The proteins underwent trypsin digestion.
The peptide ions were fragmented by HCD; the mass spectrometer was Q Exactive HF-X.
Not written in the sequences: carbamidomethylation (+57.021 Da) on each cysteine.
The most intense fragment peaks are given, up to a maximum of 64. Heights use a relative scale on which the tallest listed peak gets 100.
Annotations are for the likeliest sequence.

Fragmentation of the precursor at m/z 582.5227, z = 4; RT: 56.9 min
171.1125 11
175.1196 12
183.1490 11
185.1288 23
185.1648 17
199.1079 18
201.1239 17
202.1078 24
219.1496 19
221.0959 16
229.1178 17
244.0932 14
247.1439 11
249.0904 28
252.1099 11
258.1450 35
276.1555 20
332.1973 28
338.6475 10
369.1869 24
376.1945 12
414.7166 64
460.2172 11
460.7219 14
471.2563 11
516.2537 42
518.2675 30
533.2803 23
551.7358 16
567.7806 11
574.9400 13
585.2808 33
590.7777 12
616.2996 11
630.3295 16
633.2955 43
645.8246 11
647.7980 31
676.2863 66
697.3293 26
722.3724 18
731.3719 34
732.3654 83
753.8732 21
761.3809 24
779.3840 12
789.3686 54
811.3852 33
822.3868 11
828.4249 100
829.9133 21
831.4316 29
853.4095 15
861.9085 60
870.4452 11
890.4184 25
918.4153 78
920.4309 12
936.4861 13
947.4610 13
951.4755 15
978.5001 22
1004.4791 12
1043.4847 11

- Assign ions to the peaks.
  276.1555: y2
1043.4847: y8
590.7777: y9^2
647.7980: y10^2
697.3293: y11^2
753.8732: y12^2
811.3852: y13^2
861.9085: y14^2
574.9400: y14^3
1004.4791: y17^2
249.0904: b2
258.1450: y2-18
779.3840: y13-64^2
829.9133: y14-64^2
221.0959: a2
244.0932: ADG internal

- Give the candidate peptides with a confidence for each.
  1. M(ox)TADGLTDLVNHTTM(ox)FRDEK (99%)